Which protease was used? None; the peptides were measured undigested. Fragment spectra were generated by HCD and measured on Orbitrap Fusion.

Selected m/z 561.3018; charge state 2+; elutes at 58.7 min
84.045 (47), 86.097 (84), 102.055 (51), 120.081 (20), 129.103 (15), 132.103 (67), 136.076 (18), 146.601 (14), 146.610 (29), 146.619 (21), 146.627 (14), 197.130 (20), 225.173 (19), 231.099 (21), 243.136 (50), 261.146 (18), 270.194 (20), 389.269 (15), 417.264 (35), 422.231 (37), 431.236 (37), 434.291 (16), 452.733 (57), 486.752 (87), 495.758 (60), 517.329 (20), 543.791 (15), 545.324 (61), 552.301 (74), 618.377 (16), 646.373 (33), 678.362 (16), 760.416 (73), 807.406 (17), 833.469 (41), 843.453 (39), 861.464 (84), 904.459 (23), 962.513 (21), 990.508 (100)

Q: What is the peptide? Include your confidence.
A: {"RLFQTNTEL": "very high"}

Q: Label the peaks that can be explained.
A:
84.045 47 imm. E-18
86.097 84 imm. L/I
102.055 51 imm. E
120.081 20 imm. F
129.103 15 unassigned
132.103 67 y1
136.076 18 unassigned
146.601 14 unassigned
146.610 29 unassigned
146.619 21 unassigned
146.627 14 unassigned
197.130 20 unassigned
225.173 19 unassigned
231.099 21 int TE
243.136 50 y2-18
261.146 18 y2
270.194 20 b2
389.269 15 a3
417.264 35 b3
422.231 37 b7-18^2
431.236 37 b7^2
434.291 16 unassigned
452.733 57 unassigned
486.752 87 b8-18^2
495.758 60 b8^2
517.329 20 a4
543.791 15 unassigned
545.324 61 b4
552.301 74 precursor-18^2
618.377 16 a5
646.373 33 b5
678.362 16 unassigned
760.416 73 b6
807.406 17 unassigned
833.469 41 a7
843.453 39 b7-18
861.464 84 b7
904.459 23 unassigned
962.513 21 a8
990.508 100 b8